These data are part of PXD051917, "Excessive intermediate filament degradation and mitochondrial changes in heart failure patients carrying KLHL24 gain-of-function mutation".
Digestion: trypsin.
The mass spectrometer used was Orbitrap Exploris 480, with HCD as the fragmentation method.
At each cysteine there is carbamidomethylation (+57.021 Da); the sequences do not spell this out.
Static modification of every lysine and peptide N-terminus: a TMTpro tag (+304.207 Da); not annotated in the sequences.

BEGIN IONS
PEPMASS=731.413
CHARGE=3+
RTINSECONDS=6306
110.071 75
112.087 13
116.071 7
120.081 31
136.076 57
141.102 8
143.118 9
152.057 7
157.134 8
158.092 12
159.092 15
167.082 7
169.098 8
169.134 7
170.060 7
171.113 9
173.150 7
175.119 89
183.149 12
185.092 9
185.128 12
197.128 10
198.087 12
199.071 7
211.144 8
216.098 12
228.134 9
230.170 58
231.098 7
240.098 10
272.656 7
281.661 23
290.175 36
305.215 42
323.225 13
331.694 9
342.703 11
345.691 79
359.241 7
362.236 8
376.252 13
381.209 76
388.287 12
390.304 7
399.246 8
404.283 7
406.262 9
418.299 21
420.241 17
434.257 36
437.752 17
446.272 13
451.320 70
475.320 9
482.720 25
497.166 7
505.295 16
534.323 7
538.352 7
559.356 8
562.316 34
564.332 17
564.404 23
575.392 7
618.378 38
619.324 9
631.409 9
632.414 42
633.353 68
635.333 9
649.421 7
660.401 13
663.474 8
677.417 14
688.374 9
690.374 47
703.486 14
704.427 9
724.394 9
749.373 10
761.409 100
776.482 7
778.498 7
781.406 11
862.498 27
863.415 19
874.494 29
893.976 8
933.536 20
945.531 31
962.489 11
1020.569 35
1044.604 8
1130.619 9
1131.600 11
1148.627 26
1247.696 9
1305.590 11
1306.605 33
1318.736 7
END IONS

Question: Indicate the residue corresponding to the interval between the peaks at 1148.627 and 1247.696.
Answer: The gap is 99.069, which matches valine (V), residue mass 99.068.

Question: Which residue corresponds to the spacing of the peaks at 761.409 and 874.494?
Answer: Peak-to-peak difference 113.085; matches leucine or isoleucine (L/I), residue mass 113.084.

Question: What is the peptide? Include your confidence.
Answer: EQQALAVQSATTTLSALR
Match confidence: 0.99

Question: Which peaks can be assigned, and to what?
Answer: immonium R-NH3 at 112.087; y1-NH3 at 158.092; y1 at 175.119; intact tag at 305.215; y3 at 359.241; a1 at 406.262; b1 at 434.257; y4 at 446.272; a2 at 534.323; y5 at 559.356; b2 at 562.316; y6 at 660.401; b3 at 690.374; b4 at 761.409; y8 at 862.498; b5 at 874.494; y9 at 933.536; b6 at 945.531; y10 at 1020.569; b7 at 1044.604; y11-H2O at 1130.619; y11-NH3 at 1131.600; y11 at 1148.627; y12 at 1247.696; y13 at 1318.736

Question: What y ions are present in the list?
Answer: y1, y3, y4, y5, y6, y8, y9, y10, y11, y12 and y13.

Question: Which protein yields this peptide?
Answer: E3 ubiquitin-protein ligase HERC2 (HERC2, O95714), residues 122 to 139.

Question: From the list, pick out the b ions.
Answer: b1, b2, b3, b4, b5, b6 and b7.

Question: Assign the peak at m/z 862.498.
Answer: The peak at m/z 862.498 comes from y8, that is, the last 8 residues (TTTLSALR), charge 1+.